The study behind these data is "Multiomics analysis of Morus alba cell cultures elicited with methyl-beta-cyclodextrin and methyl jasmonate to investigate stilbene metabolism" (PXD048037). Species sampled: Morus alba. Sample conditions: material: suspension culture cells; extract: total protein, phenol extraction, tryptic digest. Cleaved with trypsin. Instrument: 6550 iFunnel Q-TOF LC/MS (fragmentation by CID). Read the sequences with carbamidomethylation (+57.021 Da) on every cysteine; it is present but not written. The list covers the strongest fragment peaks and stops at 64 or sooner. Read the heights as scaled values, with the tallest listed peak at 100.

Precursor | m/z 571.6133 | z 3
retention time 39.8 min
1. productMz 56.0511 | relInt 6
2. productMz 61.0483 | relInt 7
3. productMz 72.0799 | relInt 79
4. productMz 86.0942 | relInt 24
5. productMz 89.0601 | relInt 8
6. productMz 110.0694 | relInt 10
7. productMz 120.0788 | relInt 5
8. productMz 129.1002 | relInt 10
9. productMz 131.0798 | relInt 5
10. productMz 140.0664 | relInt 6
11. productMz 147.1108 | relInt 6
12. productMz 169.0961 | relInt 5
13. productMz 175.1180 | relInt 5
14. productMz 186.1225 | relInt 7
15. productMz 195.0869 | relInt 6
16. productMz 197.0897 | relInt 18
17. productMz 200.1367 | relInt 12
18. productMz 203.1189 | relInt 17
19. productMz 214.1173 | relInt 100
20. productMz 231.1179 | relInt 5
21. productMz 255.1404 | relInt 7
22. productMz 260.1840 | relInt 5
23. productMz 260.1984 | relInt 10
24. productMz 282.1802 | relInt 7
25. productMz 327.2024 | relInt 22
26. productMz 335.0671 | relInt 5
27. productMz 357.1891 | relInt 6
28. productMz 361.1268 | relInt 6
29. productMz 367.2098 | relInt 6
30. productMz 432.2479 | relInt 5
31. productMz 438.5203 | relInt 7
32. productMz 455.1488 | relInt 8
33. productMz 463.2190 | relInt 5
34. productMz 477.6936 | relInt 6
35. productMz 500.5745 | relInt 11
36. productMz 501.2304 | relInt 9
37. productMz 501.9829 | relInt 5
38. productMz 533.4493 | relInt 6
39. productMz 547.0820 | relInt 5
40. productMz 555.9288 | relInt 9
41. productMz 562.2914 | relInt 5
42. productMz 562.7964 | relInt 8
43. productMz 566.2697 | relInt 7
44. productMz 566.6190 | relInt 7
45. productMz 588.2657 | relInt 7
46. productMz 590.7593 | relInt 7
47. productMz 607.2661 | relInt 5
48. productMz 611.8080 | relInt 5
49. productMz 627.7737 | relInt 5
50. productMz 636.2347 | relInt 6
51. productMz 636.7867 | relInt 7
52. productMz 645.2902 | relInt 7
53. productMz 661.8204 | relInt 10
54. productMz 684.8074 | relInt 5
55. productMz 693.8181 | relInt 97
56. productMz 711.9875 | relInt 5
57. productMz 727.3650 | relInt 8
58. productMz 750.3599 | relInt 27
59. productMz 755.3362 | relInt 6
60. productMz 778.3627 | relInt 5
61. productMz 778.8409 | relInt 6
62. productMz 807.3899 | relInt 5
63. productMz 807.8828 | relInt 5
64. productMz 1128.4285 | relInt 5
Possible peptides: {"VNLPNSDM(+15.99)VGHTGDIK": 0.99}
Mods: oxidation on M8
Chemical formula: C71H117N21O26S
Theoretical neutral mass: 1711.8199 Da
Share of listed intensity explained: 64%
Peak annotations: {"imm(V)": 72.0799, "imm(L/I)": 86.0942, "imm(H)": 110.0694, "y1-H2O": 129.1002, "y1": 147.1108, "a2": 186.1225, "GH internal": 195.0869, "b2-NH3": 197.0897, "b2": 214.1173, "y2": 260.1984, "b3": 327.2024, "y4": 432.2479, "y14+++": 500.5745, "y11++": 588.2657, "y12-NH3++": 636.7867, "y12++": 645.2902, "y13-CH4SO++": 661.8204, "y13-H2O++": 684.8074, "y13++": 693.8181, "y7": 727.3650, "y14++": 750.3599, "y15++": 807.3899}